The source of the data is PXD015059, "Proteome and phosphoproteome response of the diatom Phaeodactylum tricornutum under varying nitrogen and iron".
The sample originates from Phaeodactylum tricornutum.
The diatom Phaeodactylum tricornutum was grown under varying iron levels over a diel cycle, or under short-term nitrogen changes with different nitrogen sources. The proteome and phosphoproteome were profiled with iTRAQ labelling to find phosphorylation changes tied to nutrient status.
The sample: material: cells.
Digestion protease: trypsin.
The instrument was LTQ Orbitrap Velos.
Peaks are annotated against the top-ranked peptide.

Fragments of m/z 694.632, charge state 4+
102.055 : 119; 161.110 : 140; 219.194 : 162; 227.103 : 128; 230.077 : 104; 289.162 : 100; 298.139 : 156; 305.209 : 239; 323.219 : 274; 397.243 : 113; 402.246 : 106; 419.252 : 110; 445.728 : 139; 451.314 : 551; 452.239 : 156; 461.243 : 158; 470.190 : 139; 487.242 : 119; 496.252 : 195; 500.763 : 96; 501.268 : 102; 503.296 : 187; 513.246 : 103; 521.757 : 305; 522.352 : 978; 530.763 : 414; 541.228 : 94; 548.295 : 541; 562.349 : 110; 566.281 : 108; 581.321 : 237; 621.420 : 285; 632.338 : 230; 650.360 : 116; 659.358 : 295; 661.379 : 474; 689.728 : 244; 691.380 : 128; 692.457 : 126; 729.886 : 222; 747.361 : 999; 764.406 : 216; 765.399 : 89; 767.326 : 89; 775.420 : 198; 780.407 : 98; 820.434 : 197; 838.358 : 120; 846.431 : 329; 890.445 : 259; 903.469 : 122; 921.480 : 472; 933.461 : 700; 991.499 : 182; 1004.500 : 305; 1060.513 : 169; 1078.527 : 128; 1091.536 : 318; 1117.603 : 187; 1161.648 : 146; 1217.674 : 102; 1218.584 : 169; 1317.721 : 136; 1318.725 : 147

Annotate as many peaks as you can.
451.314  y1
522.352  y2
621.420  y3
692.457  y4
1161.648  y9
581.321  y9++
729.886  y12++
780.407  y13++
562.349  b3
691.380  b4
820.434  b5
921.480  b6
1117.603  b8
1317.721  b10
402.246  y5-H2O++
903.469  b6-H2O
298.139  int(PEA)
397.243  int(TPVV)
102.055  E immonium
305.209  tag ion
1318.725  b10 isotope

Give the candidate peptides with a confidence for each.
[+304.2054]-SAVEETPVVTPEAPEGGEAVAK[+304.2054]
Conf.: 0.90

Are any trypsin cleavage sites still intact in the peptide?
It has none.